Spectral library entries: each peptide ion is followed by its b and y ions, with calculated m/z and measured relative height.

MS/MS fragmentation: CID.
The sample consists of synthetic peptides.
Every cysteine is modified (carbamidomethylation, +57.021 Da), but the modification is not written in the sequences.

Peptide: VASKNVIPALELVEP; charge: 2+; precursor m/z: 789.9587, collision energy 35
245.113	2	y2
356.721	2	b7++
457.266	2	y4
561.830	11	b11++
586.308	5	y5
599.351	5	b6
618.372	15	b12++
667.906	12	b13++
699.392	7	y6
704.906	5	y13++
712.435	84	b7
732.427	100	b14++
740.424	7	y14++
770.429	5	y7
867.482	65	y8
880.525	1	b9
980.566	3	y9
993.609	12	b10
1079.635	2	y10
1122.652	9	b11
1235.736	4	b12
1334.804	20	b13
1463.847	3	b14

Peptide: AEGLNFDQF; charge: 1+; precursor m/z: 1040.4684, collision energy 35
371.193	2	b4
409.172	2	y3
485.235	11	b5
556.240	8	y4
632.304	30	b6
670.283	24	y5
747.331	73	b7
783.367	8	y6
840.389	88	y7
875.389	100	b8
969.431	5	y8

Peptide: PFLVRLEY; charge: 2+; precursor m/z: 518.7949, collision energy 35
182.081	26	y1
245.128	32	b2
311.124	2	y2
358.213	14	b3
363.737	2	b6++
396.734	13	y6++
424.208	3	y3
428.258	100	b7++
457.281	9	b4
470.269	4	y7++
580.309	21	y4
613.382	8	b5
679.377	33	y5
726.466	7	b6
792.461	83	y6
855.509	34	b7
939.530	5	y7

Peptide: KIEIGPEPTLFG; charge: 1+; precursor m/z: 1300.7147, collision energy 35
484.313	3	b4
534.292	25	y5
541.334	2	b5
638.387	2	b6
663.335	1	y6
760.388	23	y7
767.430	64	b7
817.409	49	y8
864.483	3	b8
930.493	34	y9
965.530	20	b9
1059.536	13	y10
1078.614	60	b10
1172.620	6	y11
1225.683	100	b11

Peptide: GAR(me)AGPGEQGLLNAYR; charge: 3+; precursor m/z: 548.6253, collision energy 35
175.119	2	y1
185.614	1	b4++
262.135	1	y4++
291.161	1	b7++
299.183	4	b3
318.677	3	y5++
338.182	21	y2
355.683	12	b8++
370.220	1	b4
375.219	5	y6++
403.730	19	y7++
409.219	16	y3
419.712	49	b9++
427.241	5	b5
448.223	25	b10++
467.759	17	y8++
504.765	100	b11++
523.262	75	y4
524.294	17	b6
532.280	4	y9++
561.307	54	b12++
581.315	5	b7
609.317	2	y11++
618.328	16	b13++
636.346	83	y5
637.828	20	y12++
653.847	33	b14++
673.347	2	y13++
710.358	14	b8
735.378	15	b15++
749.430	12	y6
758.405	1	y14++
806.452	38	y7
838.417	7	b9
895.438	5	b10
934.510	4	y8
1008.522	3	b11

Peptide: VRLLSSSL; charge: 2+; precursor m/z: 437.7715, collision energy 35
132.102	16	y1
219.134	35	y2
256.177	15	b2
306.166	18	y3
369.261	6	b3
372.224	20	b7++
388.237	2	y7++
393.198	45	y4
482.345	95	b4
506.282	4	y5
569.377	38	b5
619.366	20	y6
656.409	47	b6
743.441	100	b7

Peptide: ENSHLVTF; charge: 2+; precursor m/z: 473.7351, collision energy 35
166.086	57	y1
244.093	9	b2
267.134	85	y2
291.138	3	b5++
308.676	3	y5++
352.192	5	y6++
366.202	3	y3
391.196	33	b7++
409.214	10	y7++
468.184	6	b4
581.268	11	b5
680.336	59	b6
703.377	100	y6
781.384	42	b7